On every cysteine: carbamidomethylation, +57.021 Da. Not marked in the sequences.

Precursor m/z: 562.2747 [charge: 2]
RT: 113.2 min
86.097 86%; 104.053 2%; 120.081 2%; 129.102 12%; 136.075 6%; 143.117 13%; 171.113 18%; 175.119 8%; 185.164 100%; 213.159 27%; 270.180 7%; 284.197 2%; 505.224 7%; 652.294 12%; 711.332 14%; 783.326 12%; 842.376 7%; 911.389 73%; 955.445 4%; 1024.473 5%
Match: VLGAMFNDEK
Match confidence: 0.99
PTMs: none; Calculated mass: 1122.5379 Da; Precursor mass error: -2.8 ppm; Share of listed intensity explained: 90%; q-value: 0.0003; Protein match: N-succinylarginine dihydrolase (astB, Q88EI5); Organism: Pseudomonas putida; Precursor neutral mass: 1122.535 Da; Stretches of unproven order: N7-K10
Identified fragments:
86.097 86% (imm. L/I); 104.053 2% (imm. M); 120.081 2% (imm. F); 129.102 12% (y1-H2O); 136.075 6% (?); 143.117 13% (int(LG-CO)); 171.113 18% (int(LG)); 175.119 8% (?); 185.164 100% (a2); 213.159 27% (b2); 270.180 7% (b3); 284.197 2% (?); 505.224 7% (y4); 652.294 12% (y5); 711.332 14% (?); 783.326 12% (y6); 842.376 7% (?); 911.389 73% (y8); 955.445 4% (?); 1024.473 5% (y9)

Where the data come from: Taxonomy: Pseudomonas putida KT2440. Recorded for this sample: strain: PaW85 (KT2440 isogenic); material: whole cells; genotype: wild type; medium: M9 glucose + casamino acids; time: mid-log phase. Protein digestion was performed with trypsin. These spectra were measured on LTQ Orbitrap XL.